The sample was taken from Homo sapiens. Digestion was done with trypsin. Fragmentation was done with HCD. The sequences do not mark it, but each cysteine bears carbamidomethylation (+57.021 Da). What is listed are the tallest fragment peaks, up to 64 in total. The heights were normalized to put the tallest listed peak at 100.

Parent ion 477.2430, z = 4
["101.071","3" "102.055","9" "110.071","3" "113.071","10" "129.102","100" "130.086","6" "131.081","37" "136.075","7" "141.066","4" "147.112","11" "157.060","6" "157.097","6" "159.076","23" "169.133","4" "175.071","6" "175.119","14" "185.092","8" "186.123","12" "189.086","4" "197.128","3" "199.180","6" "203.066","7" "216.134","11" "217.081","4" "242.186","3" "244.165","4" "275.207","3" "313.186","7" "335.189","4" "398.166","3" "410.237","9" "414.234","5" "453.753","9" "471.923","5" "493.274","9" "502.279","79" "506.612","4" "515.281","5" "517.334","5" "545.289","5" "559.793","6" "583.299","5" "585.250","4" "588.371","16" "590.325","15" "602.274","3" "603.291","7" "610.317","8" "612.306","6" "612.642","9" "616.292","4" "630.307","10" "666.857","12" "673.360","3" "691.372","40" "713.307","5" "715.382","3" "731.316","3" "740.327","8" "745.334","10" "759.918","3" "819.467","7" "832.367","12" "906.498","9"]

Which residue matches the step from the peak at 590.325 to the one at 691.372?
The distance between the peaks is 101.047, which fits the residue mass of threonine (T), 101.048.

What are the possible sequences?
1. ASDDGKLTDPSKTSNTIR 99%

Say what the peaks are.
175.12 = y1; 590.33 = y5; 691.37 = y6; 819.47 = y7; 410.24 = y7^2+; 906.50 = y8; 453.75 = y8^2+; 502.28 = y9^2+; 335.19 = y9^3+; 559.79 = y10^2+; 610.32 = y11^2+; 666.86 = y12^2+; 506.61 = y14^3+; 583.30 = y16^3+; 612.31 = y17^3+; 159.08 = b2; 186.12 = y3-H2O^2+; 673.36 = y6-H2O; 493.27 = y9-H2O^2+; 141.07 = b2-H2O; 131.08 = a2; 157.10 = internal-PS-CO; 175.07 = internal-SD-CO; 185.09 = internal-PS; 189.09 = internal-TS; 203.07 = internal-SD; 216.13 = internal-SK; 217.08 = internal-TD; 242.19 = internal-KL; 313.19 = internal-PSK; 414.23 = internal-DGKL; 612.64 = y17^3+ isotope

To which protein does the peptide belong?
RAF proto-oncogene serine/threonine-protein kinase (RAF1, P04049), residues 42 to 59.